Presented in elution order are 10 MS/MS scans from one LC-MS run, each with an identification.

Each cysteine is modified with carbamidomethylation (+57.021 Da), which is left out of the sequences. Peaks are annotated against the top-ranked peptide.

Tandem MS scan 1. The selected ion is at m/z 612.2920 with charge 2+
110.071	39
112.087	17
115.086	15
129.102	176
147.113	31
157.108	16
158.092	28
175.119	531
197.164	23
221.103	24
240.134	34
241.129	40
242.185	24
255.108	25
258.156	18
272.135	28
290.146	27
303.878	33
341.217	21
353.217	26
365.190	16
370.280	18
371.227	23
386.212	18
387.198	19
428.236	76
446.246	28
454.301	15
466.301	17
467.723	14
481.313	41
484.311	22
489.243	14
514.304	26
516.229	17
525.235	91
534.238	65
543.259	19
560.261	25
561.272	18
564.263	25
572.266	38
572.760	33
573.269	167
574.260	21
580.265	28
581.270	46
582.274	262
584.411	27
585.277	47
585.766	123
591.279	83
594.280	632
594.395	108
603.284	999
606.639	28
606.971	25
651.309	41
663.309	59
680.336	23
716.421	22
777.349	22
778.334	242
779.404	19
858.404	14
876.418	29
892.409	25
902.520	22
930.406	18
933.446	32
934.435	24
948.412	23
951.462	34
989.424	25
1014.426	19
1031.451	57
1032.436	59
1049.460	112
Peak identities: p-H2O 2+ (603.284), y1 (175.119), b6 (778.334), b8 (1049.460), b8 2+ (525.235), y3-H2O (428.236), b5 (663.309), b8-NH3 (1032.436), b8-H2O (1031.451), b2-NH3 (241.129), y3 (446.246), y2-H2O (272.135), y1-NH3 (158.092), y2 (290.146), b7 (934.435), y7-H2O (948.412), y4-H2O (543.259), b3 (387.198), b2 (258.156), y4 (561.272), b8-H2O 2+ (516.229), R-NH3 immonium (112.087), y1-H2O (157.108), b7 2+ (467.723)
Candidate peptides:
#1 TREFEDRDR	very high

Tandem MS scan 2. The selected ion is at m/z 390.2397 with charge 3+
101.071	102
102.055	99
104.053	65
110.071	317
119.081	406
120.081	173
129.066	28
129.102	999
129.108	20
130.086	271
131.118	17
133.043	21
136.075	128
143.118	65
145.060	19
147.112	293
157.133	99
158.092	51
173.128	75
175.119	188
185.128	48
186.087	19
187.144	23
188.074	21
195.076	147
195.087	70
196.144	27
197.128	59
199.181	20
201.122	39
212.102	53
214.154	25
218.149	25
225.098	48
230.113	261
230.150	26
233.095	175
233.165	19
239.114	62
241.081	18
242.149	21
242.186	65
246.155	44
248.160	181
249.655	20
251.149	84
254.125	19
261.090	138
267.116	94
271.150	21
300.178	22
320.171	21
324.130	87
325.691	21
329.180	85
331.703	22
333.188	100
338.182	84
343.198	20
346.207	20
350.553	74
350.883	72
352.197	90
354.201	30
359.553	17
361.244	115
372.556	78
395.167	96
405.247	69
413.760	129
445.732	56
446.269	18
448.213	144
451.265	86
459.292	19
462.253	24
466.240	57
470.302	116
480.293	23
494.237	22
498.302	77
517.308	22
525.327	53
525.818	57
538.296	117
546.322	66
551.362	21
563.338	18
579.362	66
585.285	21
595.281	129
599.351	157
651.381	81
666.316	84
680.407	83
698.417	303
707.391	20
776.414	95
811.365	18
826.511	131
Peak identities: y1-H2O (129.102), H immonium (110.071), y6 (698.417), y1 (147.112), y1-NH3 (130.086), b2 (230.113), y2 (248.160), y5 (599.351), y7 (826.511), y7 2+ (413.760), y8 2+ (470.302), y3 (361.244), Q immonium (101.071), int THL (352.197), int VTHL (451.265), int VTH (338.182), y6-H2O (680.407), y4 (498.302), y7-NH3 2+ (405.247), y9-NH3 2+ (525.818), y9-H2O 2+ (525.327), b2-H2O (212.102), y2-H2O (230.150), y4-H2O (480.293), y5 2+ (300.178), int VTH-H2O (320.171), b3 (343.198), y4 2+ (249.655)
Candidate peptides:
#1 TQIKVTHLTK	very high

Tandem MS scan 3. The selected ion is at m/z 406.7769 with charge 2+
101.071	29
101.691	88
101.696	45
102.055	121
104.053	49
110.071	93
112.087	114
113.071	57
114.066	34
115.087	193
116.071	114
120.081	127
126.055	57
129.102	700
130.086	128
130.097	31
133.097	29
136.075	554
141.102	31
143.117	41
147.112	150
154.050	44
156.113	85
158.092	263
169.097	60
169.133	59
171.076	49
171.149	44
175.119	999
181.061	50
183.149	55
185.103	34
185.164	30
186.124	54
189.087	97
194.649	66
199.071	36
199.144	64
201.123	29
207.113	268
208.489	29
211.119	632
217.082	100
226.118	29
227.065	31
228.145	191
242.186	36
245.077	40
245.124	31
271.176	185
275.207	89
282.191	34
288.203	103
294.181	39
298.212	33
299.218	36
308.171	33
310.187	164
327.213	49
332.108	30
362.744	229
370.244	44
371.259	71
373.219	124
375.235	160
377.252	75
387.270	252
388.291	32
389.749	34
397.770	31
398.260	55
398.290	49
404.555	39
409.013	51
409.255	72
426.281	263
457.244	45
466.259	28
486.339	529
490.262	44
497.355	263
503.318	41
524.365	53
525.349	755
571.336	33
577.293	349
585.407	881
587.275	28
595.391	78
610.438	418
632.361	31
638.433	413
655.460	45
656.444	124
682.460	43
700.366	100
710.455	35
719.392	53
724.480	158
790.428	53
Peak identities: y1 (175.119), y5 (585.407), b5 (525.349), b2-NH3 (211.119), y4 (486.339), a6 (610.438), b6 (638.433), a5 (497.355), y1-NH3 (158.092), b4 (426.281), y3 (387.270), y6-NH3 2+ (362.744), b2 (228.145), y2-NH3 (271.176), b3-NH3 (310.187), y6-NH3 (724.480), R-NH3 immonium (112.087), y2 (288.203), b4-NH3 (409.255), y6 2+ (371.259), int VV (199.144), p-NH3 2+ (398.260), a4 (398.290), b3 (327.213), y3-NH3 (370.244), int VV-CO (171.149), a3 (299.218), int VVV (298.212), p-H2O 2+ (397.770)
Candidate peptides:
#1 ARVVVLR	very high

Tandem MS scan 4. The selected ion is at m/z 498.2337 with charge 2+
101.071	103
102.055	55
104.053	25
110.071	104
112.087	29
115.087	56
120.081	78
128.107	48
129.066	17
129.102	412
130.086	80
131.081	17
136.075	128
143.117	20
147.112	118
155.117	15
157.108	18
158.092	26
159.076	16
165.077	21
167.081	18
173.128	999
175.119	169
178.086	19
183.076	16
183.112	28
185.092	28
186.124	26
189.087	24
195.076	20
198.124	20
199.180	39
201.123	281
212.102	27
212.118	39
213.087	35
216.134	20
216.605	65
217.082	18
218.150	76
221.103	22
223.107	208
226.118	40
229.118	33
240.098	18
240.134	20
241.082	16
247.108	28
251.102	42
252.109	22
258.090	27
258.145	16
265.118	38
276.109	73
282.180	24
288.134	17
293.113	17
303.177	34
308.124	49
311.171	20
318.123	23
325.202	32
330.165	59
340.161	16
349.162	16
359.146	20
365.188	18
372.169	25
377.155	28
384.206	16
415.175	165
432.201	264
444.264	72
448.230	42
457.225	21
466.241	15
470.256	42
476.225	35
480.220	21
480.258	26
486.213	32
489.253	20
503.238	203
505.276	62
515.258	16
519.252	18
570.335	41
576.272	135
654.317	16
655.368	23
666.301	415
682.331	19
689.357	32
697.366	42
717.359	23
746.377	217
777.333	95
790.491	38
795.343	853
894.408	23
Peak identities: a2 (173.128), y6 (795.343), y5 (666.301), b2 (201.123), y3 (432.201), y4 (503.238), y1 (175.119), y3-NH3 (415.175), Y immonium (136.075), y6-H2O (777.333), b3 (330.165), E immonium (102.055), int EY-CO (265.118), int VE (229.118), y4-NH3 (486.213), R-NH3 immonium (112.087), b2-H2O (183.112), int PC (258.090), y1-NH3 (158.092), y2-NH3 (318.123), y7 (894.408), y1-H2O (157.108), int EY (293.113)
Candidate peptides:
#1 TVEYAPCR	very high

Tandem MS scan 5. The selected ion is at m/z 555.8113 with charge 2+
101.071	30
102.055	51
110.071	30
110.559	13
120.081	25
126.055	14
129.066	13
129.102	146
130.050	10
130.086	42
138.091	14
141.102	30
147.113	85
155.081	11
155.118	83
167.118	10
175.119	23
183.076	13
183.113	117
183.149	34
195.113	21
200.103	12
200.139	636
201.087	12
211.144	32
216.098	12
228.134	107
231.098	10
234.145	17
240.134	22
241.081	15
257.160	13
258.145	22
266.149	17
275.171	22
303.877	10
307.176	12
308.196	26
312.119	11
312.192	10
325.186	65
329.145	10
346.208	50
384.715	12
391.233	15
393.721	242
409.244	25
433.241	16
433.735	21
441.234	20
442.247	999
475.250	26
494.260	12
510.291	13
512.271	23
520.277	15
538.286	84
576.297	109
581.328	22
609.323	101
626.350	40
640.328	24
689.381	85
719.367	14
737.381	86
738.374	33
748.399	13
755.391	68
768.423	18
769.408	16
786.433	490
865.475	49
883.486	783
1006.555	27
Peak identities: y8 2+ (442.247), y8 (883.486), a2 (200.139), y7 (786.433), y7 2+ (393.721), y1-H2O (129.102), y5 (576.297), b2 (228.134), int PPLTEA (609.323), y1 (147.113), y6 (689.381), int PPLTE (538.286), b3 (325.186), E immonium (102.055), y3 (346.208), y8-H2O (865.475), y1-NH3 (130.086), int LP-CO (183.149), int LP (211.144), Q immonium (101.071), int LPP (308.196), y4 (475.250), int PPLT (409.244), int PLTEAQ (640.328), int PLTEA (512.271), y2-NH3 (258.145), y2 (275.171), int PP (195.113), y8-NH3 2+ (433.735), int PLTE (441.234), y7-H2O (768.423), y8-H2O 2+ (433.241), y7-NH3 (769.408), y2-H2O (257.160), int EA-H2O (183.076), b3-H2O (307.176), int AQ (200.103), int EA (201.087), y7-H2O 2+ (384.715), int PLT (312.192), int EAQ (329.145), int TE (231.098), int PP-CO (167.118)
Candidate peptides:
#1 NLPPLTEAQK	very high

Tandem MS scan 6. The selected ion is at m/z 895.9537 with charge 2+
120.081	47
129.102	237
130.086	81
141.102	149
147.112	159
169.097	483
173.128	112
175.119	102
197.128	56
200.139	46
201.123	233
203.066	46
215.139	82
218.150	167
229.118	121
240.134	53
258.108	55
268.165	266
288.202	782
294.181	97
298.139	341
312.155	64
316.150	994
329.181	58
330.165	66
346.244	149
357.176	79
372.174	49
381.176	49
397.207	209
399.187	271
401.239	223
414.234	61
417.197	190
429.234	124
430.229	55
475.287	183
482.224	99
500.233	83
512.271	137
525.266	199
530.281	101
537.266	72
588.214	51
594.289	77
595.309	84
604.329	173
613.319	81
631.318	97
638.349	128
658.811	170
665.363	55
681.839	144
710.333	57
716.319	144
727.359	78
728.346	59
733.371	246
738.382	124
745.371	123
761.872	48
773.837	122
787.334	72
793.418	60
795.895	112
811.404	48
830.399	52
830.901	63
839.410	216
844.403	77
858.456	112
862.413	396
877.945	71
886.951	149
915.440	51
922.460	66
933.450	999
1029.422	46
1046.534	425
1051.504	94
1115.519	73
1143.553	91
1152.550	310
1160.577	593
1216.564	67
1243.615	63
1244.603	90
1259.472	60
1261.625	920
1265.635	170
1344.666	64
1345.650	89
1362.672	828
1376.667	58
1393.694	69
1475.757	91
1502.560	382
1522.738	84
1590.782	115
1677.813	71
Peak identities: y8 (933.450), b3 (316.150), y11 (1261.625), y12 (1362.672), y10 (1160.577), y9 (1046.534), y7 (862.413), b3-H2O (298.139), y6 (733.371), y1-H2O (129.102), b2 (201.123), a4 (401.239), y15 2+ (839.410), int SDLT (417.197), y4 (475.287), y5 (604.329), y2 (218.150), y1 (147.112), p-H2O 2+ (886.951), y3 (346.244), y12 2+ (681.839), b5-H2O (512.271), y13 2+ (738.382), b4 (429.234), b7 (745.371), int DL (229.118), y14 (1590.782), y14 2+ (795.895), a2 (173.128), b8 (858.456), b5 (530.281), y10-NH3 (1143.553), y13 (1475.757), y11-NH3 (1244.603), y12-NH3 (1345.650), int LT (215.139), y1-NH3 (130.086), b6-H2O (613.319), b7-H2O (727.359), y7-H2O (844.403), y15 (1677.813), int DLT (330.165), y12-H2O (1344.666), int DLT-H2O (312.155), y15-NH3 2+ (830.901), y11-H2O (1243.615), b7-NH3 (728.346), int TNL (329.181), int LT-H2O (197.128), int LTTN (430.229), y15-H2O 2+ (830.399), y8-H2O (915.440), int SD (203.066), y2-H2O (200.139)
Candidate peptides:
#1 ISDLTTNLAEEEEKAK	very high

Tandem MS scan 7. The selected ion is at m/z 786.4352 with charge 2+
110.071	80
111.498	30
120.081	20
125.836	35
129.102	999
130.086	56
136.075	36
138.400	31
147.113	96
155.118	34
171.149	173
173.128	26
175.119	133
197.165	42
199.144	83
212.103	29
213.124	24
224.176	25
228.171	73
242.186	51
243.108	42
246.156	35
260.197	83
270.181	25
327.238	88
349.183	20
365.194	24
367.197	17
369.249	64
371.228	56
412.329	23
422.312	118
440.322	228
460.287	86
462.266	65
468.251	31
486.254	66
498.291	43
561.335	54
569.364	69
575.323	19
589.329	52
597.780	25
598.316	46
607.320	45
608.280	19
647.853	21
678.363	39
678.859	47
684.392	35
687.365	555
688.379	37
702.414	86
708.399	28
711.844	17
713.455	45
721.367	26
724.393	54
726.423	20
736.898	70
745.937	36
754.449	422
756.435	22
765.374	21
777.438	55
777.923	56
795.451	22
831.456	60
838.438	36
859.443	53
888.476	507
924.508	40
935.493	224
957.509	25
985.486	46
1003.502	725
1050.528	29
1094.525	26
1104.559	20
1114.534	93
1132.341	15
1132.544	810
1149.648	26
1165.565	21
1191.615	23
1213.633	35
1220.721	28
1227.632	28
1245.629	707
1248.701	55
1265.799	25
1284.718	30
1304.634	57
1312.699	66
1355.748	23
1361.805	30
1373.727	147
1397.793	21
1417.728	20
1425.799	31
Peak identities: b7 (888.476), y1 (175.119), b5 (702.414), b6 (831.456), p-NH3 2+ (777.923), p-H2O 2+ (777.438), y7-NH3 (724.393), y10-H2O 2+ (561.335), b4 (589.329), b10-H2O 2+ (598.316), b10 2+ (607.320), y6 (684.392), b10 (1213.633), y12 2+ (708.399), F immonium (120.081)
Candidate peptides:
#1 REFRLEGEPVALR	high

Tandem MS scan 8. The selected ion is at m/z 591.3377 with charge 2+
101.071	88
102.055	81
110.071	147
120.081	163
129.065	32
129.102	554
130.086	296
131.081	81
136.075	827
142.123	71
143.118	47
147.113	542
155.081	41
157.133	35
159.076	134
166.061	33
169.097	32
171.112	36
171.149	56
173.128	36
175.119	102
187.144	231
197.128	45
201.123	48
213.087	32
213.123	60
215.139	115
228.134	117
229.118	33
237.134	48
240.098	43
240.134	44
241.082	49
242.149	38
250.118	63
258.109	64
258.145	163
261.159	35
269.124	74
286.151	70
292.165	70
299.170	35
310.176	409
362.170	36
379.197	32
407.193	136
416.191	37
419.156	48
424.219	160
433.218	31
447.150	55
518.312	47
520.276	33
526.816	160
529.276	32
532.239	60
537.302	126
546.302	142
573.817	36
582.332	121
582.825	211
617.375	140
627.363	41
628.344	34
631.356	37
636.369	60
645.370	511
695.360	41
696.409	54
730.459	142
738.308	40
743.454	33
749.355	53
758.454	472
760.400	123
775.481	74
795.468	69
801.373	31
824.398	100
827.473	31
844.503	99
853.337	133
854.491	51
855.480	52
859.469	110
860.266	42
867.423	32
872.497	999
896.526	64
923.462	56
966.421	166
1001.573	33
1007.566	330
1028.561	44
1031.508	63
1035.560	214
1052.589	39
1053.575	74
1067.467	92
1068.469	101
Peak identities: b7 (872.497), Y immonium (136.075), y1-H2O (129.102), y1 (147.113), b5 (645.370), b6 (758.454), y2 (310.176), a8 (1007.566), y1-NH3 (130.086), b8 (1035.560), p-NH3 2+ (582.825), F immonium (120.081), y3 (424.219), y8 2+ (526.816), b4 (546.302), a6 (730.459), a5 (617.375), y3-NH3 (407.193), y4 (537.302), p-H2O 2+ (582.332), int LN (228.134), a7 (844.503), a1 (102.055), b2-NH3 (269.124), b2 (286.151), y2-H2O (292.165), y7 (896.526), y5 (636.369), b7-H2O (854.491), b5-H2O (627.363), b3-NH3 (416.191), int FL (261.159), b5-NH3 (628.344), y4-NH3 (520.276), b4-NH3 (529.276), b3 (433.218)
Candidate peptides:
#1 ERFLVLNYK	very high
Probable second peptide in the scan: SAVVEM[+15.9949]LIM[+15.9949]R, charge 2, m/z 590.81; its peaks: b2 (159.076), y1 (175.119), b3 (258.145), y5 (695.360), y6 (824.398), y7 (923.462)

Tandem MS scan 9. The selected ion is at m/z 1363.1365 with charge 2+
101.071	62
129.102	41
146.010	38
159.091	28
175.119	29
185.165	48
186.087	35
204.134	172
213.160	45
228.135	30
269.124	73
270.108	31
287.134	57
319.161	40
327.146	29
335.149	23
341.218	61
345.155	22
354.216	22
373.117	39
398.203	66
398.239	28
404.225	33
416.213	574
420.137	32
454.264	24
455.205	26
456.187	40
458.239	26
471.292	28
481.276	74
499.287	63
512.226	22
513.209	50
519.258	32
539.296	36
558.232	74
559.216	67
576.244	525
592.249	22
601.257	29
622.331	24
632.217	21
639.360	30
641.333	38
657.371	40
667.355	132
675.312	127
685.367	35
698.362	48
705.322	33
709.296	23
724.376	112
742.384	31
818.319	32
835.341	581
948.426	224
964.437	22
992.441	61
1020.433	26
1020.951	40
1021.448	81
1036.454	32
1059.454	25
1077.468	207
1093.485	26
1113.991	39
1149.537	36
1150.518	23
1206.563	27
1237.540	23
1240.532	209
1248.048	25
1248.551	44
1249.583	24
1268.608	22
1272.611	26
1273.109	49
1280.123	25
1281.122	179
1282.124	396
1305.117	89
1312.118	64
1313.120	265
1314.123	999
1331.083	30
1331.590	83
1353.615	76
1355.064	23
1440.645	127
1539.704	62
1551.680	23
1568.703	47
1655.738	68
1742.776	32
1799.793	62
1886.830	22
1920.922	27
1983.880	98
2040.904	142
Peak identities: y7 (835.341), y4 (416.213), y5 (576.244), y8 (948.426), y10 (1240.532), y9 (1077.468), y2 (204.134), y19 (2040.904), b6-H2O (667.355), y6 (675.312), y12 (1440.645), b7-H2O (724.376), y18 (1983.880), y19 2+ iso1 (1021.448), y11 (1353.615), b5-H2O (481.276), y5-H2O (558.232), int QGT-H2O (269.124), y14 (1655.738), y5-NH3 (559.216), y4-H2O (398.203), b5 (499.287), y16 (1799.793), Q immonium (101.071), y18 2+ (992.441), b3 (341.218), int QGT (287.134), a2 (185.165), y13 (1568.703), b2 (213.160), y23-NH3 2+ (1248.551), y1-H2O (129.102), y19 2+ (1020.951), a6 (657.371), y3 (319.161), y20 2+ (1113.991), int CPD (373.117), int QG (186.087), b6 (685.367), int CVC (420.137), y15 (1742.776), y7-NH3 (818.319), int PDG (270.108), b7 (742.384), int VQ (228.135), int GTW-H2O (327.146), W immonium (159.091), b4 (398.239), a5 (471.292), y23-H2O 2+ (1248.048), y9-H2O (1059.454), y13-NH3 (1551.680), y17 (1886.830), int GTW (345.155)
Candidate peptides:
#1 LVQGTWGPSGSSQSLYEICVCPDGK	very high

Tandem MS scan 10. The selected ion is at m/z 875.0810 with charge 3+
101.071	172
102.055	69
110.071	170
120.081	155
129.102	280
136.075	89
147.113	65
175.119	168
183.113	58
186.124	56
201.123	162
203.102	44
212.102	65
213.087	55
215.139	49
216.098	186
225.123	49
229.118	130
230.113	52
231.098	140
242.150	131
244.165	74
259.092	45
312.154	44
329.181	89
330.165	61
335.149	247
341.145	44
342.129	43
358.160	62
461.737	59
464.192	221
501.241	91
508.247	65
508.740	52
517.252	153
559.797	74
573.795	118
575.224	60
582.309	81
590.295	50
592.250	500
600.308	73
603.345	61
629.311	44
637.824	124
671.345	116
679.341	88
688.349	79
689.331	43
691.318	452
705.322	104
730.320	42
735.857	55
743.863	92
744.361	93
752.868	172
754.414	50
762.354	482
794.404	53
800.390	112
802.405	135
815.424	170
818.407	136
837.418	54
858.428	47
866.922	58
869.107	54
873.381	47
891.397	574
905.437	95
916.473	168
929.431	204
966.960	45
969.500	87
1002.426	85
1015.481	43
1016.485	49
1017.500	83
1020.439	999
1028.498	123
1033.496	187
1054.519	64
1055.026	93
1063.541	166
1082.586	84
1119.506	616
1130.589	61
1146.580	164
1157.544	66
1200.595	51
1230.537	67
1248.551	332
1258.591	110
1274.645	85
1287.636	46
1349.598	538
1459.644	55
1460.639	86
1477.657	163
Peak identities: y8 (1020.439), y9 (1119.506), y7 (891.397), y11 (1349.598), y4 (592.250), y6 (762.354), y5 (691.318), y10 (1248.551), b2 2+ (129.102), y2 (335.149), y3 (464.192), b9 (1033.496), int SQ (216.098), Q immonium (101.071), b13 2+ (752.868), y1 (175.119), b10 (1146.580), y12 (1477.657), int LS (201.123), b9 2+ (517.252), int TE (231.098), b7 (818.407), b14 2+ (802.405), int QL (242.150), int DL (229.118), b11 2+ (637.824), b10 2+ (573.795), b7-H2O (800.390), b6 (705.322), b8 (905.437), b13-NH3 2+ (744.361), b13-H2O 2+ (743.863), int LSQ (329.181), b12-H2O 2+ (679.341), b9-CH4SO (969.500), y12-NH3 (1460.639), b11 (1274.645), y8-H2O (1002.426), b10-CH4SO (1082.586), b12 2+ (688.349), E immonium (102.055), y10-H2O (1230.537), int QT-H2O (212.102), b9-H2O 2+ (508.247), int EVE (358.160), int TEV (330.165), y4-NH3 (575.224), b15 2+ (866.922), int LS-H2O (183.113), int TE-H2O (213.087), y12-H2O (1459.644), b9-NH3 2+ (508.740), int QT (230.113), b5 (590.295), b9-H2O iso1 (1016.485), y7-H2O (873.381), int EE (259.092), b17 2+ (966.960), int TEV-H2O (312.154), int TE-CO (203.102), b11-NH3 2+ (629.311), b9-H2O (1015.481), y12-H2O 2+ (730.320)
Candidate peptides:
#1 KKM[+15.9949]DADLSQLQTEVEEAVQECR	very high

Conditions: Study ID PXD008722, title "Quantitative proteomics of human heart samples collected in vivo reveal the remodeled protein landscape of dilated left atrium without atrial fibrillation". The material is from Homo sapiens. Experimental condition: material: right atrium biopsy; clinical group: mitral valve regurgitation; fraction: 4. Enzymatic digestion was performed using trypsin. Acquired on Q Exactive with HCD.